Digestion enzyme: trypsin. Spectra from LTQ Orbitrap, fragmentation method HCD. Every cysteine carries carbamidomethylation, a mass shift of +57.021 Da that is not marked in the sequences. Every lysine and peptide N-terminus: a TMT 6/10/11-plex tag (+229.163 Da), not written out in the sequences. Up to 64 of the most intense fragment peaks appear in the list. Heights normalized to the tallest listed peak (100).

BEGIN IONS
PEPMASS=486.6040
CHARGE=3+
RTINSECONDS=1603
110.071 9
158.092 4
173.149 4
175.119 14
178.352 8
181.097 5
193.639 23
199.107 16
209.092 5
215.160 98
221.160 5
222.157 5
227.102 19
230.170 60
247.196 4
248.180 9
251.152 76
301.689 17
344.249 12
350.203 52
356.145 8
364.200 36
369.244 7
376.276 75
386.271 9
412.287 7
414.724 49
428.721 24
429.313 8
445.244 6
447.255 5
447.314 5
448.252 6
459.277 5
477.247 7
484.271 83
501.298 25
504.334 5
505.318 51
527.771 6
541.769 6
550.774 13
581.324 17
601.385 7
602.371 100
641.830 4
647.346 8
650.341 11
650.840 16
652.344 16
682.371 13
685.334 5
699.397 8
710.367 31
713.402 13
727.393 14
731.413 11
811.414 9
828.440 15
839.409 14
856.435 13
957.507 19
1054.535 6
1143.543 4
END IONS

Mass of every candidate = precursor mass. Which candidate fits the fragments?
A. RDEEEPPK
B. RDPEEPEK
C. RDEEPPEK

Candidate B. Matching b and y ions: 7 for A, 16 for B and 13 for C.

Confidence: very strong, 99%
Peak labels: 193.639 -> b1^2; 199.107 -> internal PE-28; 209.092 -> internal PE-18; 227.102 -> internal PE; 230.170 -> whole tag; 251.152 -> b2^2; 301.689 -> y3^2; 356.145 -> internal PEE; 364.200 -> b4^2; 376.276 -> y1; 386.271 -> b1; 428.721 -> b5^2; 477.247 -> b6^2; 484.271 -> b2-17; 501.298 -> b2; 505.318 -> y2; 527.771 -> y7-18^2; 541.769 -> b7^2; 581.324 -> b3-17; 602.371 -> y3; 699.397 -> a4; 710.367 -> b4-17; 713.402 -> y4-18; 727.393 -> b4; 731.413 -> y4; 828.440 -> a5; 839.409 -> b5-17; 856.435 -> b5; 957.507 -> y6